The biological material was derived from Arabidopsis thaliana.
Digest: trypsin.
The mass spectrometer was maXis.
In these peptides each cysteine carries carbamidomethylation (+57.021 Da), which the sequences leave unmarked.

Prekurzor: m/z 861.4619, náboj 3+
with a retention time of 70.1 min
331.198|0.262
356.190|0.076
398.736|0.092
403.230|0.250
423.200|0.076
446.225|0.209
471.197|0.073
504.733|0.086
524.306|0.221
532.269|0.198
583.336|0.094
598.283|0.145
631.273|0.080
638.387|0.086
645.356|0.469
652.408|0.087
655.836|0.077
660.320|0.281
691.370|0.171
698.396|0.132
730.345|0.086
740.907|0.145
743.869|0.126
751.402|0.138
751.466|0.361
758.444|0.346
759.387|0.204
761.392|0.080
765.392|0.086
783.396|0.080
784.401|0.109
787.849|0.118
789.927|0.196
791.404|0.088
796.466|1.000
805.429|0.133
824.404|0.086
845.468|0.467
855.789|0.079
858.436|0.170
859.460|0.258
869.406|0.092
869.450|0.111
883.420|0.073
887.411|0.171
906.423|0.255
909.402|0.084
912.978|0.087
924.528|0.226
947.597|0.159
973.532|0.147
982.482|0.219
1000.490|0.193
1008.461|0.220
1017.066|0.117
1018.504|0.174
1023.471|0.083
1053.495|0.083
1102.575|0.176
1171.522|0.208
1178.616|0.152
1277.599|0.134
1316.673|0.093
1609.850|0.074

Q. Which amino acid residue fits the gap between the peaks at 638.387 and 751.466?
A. gap=113.079; residue=leucine or isoleucine (L/I); residue mass=113.084

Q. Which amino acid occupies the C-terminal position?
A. R (arginine).

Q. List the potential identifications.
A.
- VKPELALPVMSTDVEQSILEDLR | 99%

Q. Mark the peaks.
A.
403.230	y3
524.306	int. PELAL
532.269	y4
583.336	b11²⁺
631.273	int. PVMSTD
638.387	b6
645.356	y5
691.370	b13²⁺
740.907	b14²⁺
743.869	y13-H2O²⁺
751.466	b7
758.444	y6
805.429	b15²⁺
845.468	y7
855.789	parent-NH3³⁺
869.450	b16²⁺
912.978	b17²⁺
947.597	b9
973.532	y8
1017.066	b19-H2O²⁺
1102.575	y9
1316.673	y11
1609.850	b15
Apparently also in the isolation window: DGLGSSVGDVLPNVGSSLQPGGSLLPR, 3+, precursor 860.12. Ions: y8 796.466, b10 887.411, y9 924.528, b11 1000.490